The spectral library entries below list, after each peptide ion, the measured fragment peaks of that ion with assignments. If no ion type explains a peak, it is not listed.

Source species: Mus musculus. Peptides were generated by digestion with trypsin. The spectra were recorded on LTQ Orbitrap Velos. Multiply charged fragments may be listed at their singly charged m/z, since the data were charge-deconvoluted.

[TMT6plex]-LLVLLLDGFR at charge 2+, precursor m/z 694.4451
[120.080,10] Imm-F; [158.091,7] y1-17; [175.118,22] y1; [230.169,51] cleaved tag; [305.156,5] y2-17;
[315.259,16] a1; [343.253,28] b1; [379.208,100] y3; [428.341,4] a2; [456.336,30] b2;
[476.219,5] y4-18; [477.208,10] y4-17; [494.234,33] y4; [555.404,33] b3; [590.295,3] y5-17;
[668.490,38] b4; [720.403,4] y6; [781.574,21] b5; [833.482,6] y7; [894.648,4] b6;
[932.552,6] y8; [1009.681,14] b7; [1045.638,15] y9
How sure: very strong

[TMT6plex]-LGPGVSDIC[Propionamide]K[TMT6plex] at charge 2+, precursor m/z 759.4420
[155.081,3] int. GP; [212.104,2] int. GPG; [230.171,100] cleaved tag; [315.260,27] a1; [343.255,32] b1;
[372.278,2] a2; [376.276,19] y1; [400.277,20] b2; [550.324,27] y2; [554.351,6] b4;
[625.425,11] a5; [653.415,9] b5; [663.407,26] y3; [778.433,6] y4; [855.480,26] b7;
[865.471,20] y5; [964.532,2] y6; [968.570,4] b8; [1021.565,6] y7; [1114.613,2] a9;
[1118.607,19] y8; [1142.603,2] b9; [1175.630,31] y9; [1517.880,58] prec
How sure: very strong